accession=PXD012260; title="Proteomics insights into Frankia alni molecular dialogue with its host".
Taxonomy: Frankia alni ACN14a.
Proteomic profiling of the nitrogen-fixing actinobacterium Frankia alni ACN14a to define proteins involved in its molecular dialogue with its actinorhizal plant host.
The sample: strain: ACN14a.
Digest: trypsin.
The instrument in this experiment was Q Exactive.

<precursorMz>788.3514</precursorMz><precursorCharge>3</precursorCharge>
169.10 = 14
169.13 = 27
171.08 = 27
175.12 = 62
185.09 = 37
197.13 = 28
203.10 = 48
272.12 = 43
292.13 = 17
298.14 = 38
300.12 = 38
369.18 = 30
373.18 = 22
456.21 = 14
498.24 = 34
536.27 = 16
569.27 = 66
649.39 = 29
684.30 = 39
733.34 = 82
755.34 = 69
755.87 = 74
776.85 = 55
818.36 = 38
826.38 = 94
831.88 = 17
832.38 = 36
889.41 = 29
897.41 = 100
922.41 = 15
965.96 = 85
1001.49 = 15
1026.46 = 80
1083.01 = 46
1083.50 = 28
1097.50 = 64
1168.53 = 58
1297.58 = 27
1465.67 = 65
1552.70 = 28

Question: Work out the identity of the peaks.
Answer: {"PA internal": 169.10, "y1+": 175.12, "b2-H2O+": 185.09, "b2+": 203.10, "b3-H2O+": 272.12, "YQ internal": 292.13, "PAE internal": 298.14, "PAEA internal": 369.18, "b4-H2O+": 373.18, "y4+": 498.24, "y5+": 569.27, "y6+": 684.30, "y15++": 733.34, "y7+": 755.34, "y16++": 776.85, "y8+": 826.38, "y17-H2O++": 831.88, "y17-NH3++": 832.38, "y9+": 897.41, "y18++": 922.41, "y10+": 1026.46, "y11+": 1097.50, "y12+": 1168.53, "y13+": 1297.58, "y15+": 1465.67, "y16+": 1552.70}

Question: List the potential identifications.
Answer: TTSTEYQSPAEAAEAAADAHADR
Confidence: 99%